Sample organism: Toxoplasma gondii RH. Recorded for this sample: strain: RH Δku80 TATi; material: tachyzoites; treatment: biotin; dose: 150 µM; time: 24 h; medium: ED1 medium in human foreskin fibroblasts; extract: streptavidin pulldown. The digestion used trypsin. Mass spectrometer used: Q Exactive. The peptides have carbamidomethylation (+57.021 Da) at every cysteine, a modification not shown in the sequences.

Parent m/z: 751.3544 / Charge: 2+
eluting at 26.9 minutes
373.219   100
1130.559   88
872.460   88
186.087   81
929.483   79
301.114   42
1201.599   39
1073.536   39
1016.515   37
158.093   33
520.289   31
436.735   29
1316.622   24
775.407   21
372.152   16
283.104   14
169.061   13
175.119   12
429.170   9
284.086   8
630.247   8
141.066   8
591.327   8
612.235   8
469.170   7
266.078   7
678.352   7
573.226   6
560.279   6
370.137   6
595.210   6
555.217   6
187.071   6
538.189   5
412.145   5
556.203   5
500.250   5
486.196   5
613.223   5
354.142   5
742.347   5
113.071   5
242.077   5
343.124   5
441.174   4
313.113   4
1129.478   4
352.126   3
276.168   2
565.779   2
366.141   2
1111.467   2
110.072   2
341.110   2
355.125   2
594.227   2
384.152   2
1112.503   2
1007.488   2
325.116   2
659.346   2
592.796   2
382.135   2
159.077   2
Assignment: NADAGGSGPPSAFPTR (0.99)
Elemental formula: C63H96N20O23
Monoisotopic mass: 1500.6957 Da
Share of listed intensity explained: 91%
Backbone bonds with an ion: 14 of 15
Organism: Toxoplasma gondii
Identified fragments: 141.066 internal-SA-18 | 158.093 a2 | 159.077 internal-SA | 169.061 b2-17 | 175.119 y1 | 186.087 b2 | 187.071 internal-AD | 276.168 y2 | 283.104 b3-18 | 284.086 b3-17 | 301.114 b3 | 354.142 b4-18 | 355.125 b4-17 | 372.152 b4 | 373.219 y3 | 412.145 b5-17 | 429.170 b5 | 436.735 y8^2 | 469.170 b6-17 | 486.196 b6 | 500.250 y10-17^2 | 520.289 y4 | 555.217 b7-18 | 556.203 b7-17 | 565.779 y12^2 | 573.226 b7 | 591.327 y5 | 612.235 b8-18 | 613.223 b8-17 | 630.247 b8 | 678.352 y6 | 742.347 p-18^2 | 775.407 y7 | 872.460 y8 | 929.483 y9 | 1016.515 y10 | 1073.536 y11 | 1130.559 y12 | 1201.599 y13 | 1316.622 y14